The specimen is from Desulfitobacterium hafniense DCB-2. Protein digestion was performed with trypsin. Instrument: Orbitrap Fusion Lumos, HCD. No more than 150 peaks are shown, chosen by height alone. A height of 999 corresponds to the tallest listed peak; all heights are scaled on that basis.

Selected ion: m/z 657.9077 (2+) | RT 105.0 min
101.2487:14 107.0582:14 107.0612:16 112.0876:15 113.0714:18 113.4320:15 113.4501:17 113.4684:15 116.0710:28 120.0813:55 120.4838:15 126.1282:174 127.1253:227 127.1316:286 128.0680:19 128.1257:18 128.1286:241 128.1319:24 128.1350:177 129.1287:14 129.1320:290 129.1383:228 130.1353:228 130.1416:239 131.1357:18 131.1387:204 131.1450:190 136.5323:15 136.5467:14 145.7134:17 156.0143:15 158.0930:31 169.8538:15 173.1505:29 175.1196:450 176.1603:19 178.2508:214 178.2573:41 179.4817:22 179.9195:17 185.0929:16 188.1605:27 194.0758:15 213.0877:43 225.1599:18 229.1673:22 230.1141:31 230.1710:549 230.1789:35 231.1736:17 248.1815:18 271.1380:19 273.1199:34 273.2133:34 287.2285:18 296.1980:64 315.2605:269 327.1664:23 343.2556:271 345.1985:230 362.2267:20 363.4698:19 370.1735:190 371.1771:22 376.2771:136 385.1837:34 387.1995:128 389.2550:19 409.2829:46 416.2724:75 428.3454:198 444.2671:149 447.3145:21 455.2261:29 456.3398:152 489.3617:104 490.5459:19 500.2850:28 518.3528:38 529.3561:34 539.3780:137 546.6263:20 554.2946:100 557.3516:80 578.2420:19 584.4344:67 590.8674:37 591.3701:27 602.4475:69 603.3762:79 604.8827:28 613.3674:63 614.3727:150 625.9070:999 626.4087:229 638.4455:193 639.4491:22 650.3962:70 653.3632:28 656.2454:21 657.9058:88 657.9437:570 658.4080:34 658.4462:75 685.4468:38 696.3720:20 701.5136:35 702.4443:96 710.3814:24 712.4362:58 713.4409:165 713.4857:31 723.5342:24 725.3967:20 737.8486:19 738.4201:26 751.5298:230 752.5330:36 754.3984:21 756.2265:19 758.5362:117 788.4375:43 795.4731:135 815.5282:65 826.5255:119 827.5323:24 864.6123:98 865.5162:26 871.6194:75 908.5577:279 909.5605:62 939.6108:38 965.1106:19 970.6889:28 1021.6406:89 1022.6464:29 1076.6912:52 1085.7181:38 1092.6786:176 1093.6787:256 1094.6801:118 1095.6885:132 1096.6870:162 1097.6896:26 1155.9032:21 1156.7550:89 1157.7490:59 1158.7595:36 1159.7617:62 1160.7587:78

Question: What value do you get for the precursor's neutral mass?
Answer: Take the m/z, subtract 1.00728, multiply what remains by 2, and you get 1313.801 Da.

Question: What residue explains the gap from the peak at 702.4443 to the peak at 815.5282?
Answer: It works out to 113.0839, which fits leucine or isoleucine (L/I) (residue mass 113.0841).

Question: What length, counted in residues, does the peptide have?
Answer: 9 residues in total.

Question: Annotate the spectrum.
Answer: 175.1196: y1, 387.1995: y3, 500.2850: y4, 613.3674: y5, 712.4362: y6, 343.2556: b1, 456.3398: b2, 603.3762: b3, 702.4443: b4, 815.5282: b5, 158.0930: y1-NH3, 273.1199: y2-NH3, 370.1735: y3-NH3, 795.4731: y7-CH4SO, 908.5577: y8-CH4SO, 539.3780: b3-CH4SO, 638.4455: b4-CH4SO, 751.5298: b5-CH4SO, 864.6123: b6-CH4SO, 1076.6912: b8-CH4SO, 315.2605: a1, 428.3454: a2, 625.9070: prec-CH4SO^2, 657.9058: prec^2, 112.0876: imm. R-NH3, 230.1710: cleaved tag, 126.1282: reporter, 127.1253: reporter, 127.1316: reporter, 128.1257: reporter, 128.1286: reporter, 128.1319: reporter, 128.1350: reporter, 129.1287: reporter, 129.1320: reporter, 129.1383: reporter, 130.1353: reporter, 130.1416: reporter, 131.1357: reporter, 131.1387: reporter, 131.1450: reporter, 231.1736: cleaved tag+i, 371.1771: y3-NH3+i, 626.4087: prec-CH4SO^2+i, 639.4491: b4-CH4SO+i, 658.4080: prec^2+i, 752.5330: b5-CH4SO+i, 909.5605: y8-CH4SO+i

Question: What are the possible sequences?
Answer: [TMT6plex]-IIM[Oxidation]VLIPDR, 0.99

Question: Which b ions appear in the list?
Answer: b1, b2, b3, b4 and b5.